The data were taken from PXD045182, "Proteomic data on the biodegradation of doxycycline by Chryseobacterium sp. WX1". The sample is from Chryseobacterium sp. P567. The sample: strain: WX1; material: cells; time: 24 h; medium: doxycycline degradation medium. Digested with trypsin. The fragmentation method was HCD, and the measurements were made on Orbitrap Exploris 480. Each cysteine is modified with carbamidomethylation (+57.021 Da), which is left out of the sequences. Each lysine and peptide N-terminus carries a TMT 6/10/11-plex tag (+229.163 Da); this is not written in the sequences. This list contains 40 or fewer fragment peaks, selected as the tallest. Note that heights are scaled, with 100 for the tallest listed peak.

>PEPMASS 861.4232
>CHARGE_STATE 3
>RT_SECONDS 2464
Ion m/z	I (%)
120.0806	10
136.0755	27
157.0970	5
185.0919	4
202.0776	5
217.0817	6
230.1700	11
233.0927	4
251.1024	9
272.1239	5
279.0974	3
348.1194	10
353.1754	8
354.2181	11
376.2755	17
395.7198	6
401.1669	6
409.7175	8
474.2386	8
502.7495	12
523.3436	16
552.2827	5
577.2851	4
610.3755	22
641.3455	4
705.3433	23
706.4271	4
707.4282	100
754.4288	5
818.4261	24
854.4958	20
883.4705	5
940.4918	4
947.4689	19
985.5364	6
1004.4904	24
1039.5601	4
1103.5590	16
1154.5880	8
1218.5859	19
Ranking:
* AM[Oxidation]EQIEGVDYSEMFPSFK [99%]
Chemical formula: C110[13C]8H178N22[15N]2O36S2; Precursor error: -0.3 ppm; Cleavages seen: 13 of 17; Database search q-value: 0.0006; From protein: Large ribosomal subunit protein uL10 (rplJ, A0A411DI83); Protein positions: 61-78
What each peak is: Imm-F at 120.0806, Imm-Y at 136.0755, internal-GV at 157.0970, internal-PS at 185.0919, internal-SE at 217.0817, intact tag at 230.1700, internal-YS-18 at 233.0927, internal-YS at 251.1024, internal-GVD at 272.1239, internal-DY at 279.0974, internal-SEM at 348.1194, y4^2+ at 354.2181, y1 at 376.2755, internal-EGVD at 401.1669, y2 at 523.3436, b3 at 577.2851, y3 at 610.3755, b4-64 at 641.3455, b4 at 705.3433, y4 at 707.4282, b5-64 at 754.4288, b5 at 818.4261, y5 at 854.4958, b6-64 at 883.4705, b7-64 at 940.4918, b6 at 947.4689, y6 at 985.5364, b7 at 1004.4904, b8-64 at 1039.5601, b8 at 1103.5590, b9-64 at 1154.5880, b9 at 1218.5859